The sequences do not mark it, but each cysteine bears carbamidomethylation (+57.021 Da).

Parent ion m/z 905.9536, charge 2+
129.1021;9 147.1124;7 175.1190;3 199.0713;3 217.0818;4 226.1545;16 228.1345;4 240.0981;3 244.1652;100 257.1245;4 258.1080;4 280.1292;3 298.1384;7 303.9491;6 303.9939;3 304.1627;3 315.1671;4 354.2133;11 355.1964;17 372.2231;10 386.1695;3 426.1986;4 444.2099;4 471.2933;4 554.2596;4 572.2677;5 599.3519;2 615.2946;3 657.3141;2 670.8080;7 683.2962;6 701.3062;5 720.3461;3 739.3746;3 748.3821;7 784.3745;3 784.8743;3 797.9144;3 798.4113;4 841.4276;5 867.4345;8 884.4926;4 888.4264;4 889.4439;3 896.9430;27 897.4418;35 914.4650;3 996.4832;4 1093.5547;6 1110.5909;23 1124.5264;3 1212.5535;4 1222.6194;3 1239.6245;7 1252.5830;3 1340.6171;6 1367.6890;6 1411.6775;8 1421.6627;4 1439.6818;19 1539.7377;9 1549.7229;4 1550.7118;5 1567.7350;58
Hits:
* ESVQQEPEREQVQPK, probability 99%
Mods: none; Chemical formula: C75H123N23O29; Calculated mass: 1809.8857 Da; Intensity explained: 91%; From protein: Ubiquitin-conjugating enzyme E2 E2 (UBE2E2, Q96LR5); Stretches of unproven order: P7-E8, R9-E10
Peak annotations: y1 +K (147.1124), y2 +P (244.1652), y3 +Q (372.2231), y4 +V (471.2933), y5 +Q (599.3519), y7 +RE (884.4926), y9 +PE (1110.5909), y10 +E (1239.6245), y11 +Q (1367.6890), y12²⁺ +Q (748.3821), y13²⁺ +V (797.9144), y14²⁺ +S (841.4276), b2 +ES (217.0818), b4 +VQ (444.2099), b5 +Q (572.2677), b6 +E (701.3062), b10 (1212.5535), b11 +Q (1340.6171), b11²⁺ (670.8080), b12 +V (1439.6818), b12²⁺ (720.3461), b13 +Q (1567.7350), b13²⁺ (784.3745), y1-H2O (129.1021), y2-H2O (226.1545), y3-H2O (354.2133), y3-NH3 (355.1964), y9-NH3 (1093.5547), y10-NH3 (1222.6194), y12-H2O²⁺ (739.3746), b2-H2O (199.0713), b3-H2O (298.1384), b4-H2O (426.1986), b5-H2O (554.2596), b6-H2O (683.2962), b12-H2O (1421.6627), b13-H2O (1549.7229), b13-NH3 (1550.7118), a12 (1411.6775), a13 (1539.7377), p-H2O²⁺ (896.9430), p-NH3²⁺ (897.4418), int(VQ) (228.1345), int(QE-H2O) (240.0981), int(QQ) (257.1245), int(QE) (258.1080), int(SVQ) (315.1671), int(QQE) (386.1695), b13²⁺ M+1 (784.8743), y13²⁺ M+1 (798.4113)

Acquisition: Sample from Homo sapiens. Experimental condition: strain: RD cell line; EV-A71 strain H; material: cells; medium: DMEM with 2% FBS; treatment: EV-A71 infection + Pien Tze Huang; dose: 20 µg/mL Pien Tze Huang; MOI 0.01; time: 24 h. The peptides result from digestion with trypsin. Instrument used: Q Exactive HF. Fragmentation used: HCD.